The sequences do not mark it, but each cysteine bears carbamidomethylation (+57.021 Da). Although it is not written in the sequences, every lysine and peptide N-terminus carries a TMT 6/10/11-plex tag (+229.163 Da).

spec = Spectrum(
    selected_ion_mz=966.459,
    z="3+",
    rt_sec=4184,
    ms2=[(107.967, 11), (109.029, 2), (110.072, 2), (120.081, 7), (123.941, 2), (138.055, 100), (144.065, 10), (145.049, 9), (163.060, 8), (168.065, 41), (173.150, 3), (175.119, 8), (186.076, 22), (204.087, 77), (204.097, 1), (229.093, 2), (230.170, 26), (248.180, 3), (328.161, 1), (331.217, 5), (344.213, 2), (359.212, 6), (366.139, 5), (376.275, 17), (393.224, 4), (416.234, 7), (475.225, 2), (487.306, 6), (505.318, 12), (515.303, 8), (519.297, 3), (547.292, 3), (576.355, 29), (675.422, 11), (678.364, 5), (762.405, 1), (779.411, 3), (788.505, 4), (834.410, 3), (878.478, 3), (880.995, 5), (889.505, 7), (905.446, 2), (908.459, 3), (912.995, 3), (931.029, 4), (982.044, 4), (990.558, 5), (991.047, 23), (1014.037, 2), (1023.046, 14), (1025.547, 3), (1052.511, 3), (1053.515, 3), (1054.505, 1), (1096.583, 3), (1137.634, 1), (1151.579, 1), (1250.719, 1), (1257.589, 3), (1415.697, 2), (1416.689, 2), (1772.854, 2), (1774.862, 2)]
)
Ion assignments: none made
Likeliest peptide: none found
Observed mass: 2896.355 Da

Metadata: The sample analysed here came from Homo sapiens. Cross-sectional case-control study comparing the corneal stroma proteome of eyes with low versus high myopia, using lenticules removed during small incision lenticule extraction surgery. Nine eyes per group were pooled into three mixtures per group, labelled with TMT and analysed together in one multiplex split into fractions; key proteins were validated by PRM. Sample details: run type: fraction series; material: corneal stroma tissue (surgical lenticule); clinical group: myopia; tmt channels: low myopia (3 pools) and high myopia (3 pools); fraction: fraction 11. Proteins were cut into peptides with trypsin. Instrument and fragmentation method: Q Exactive, HCD.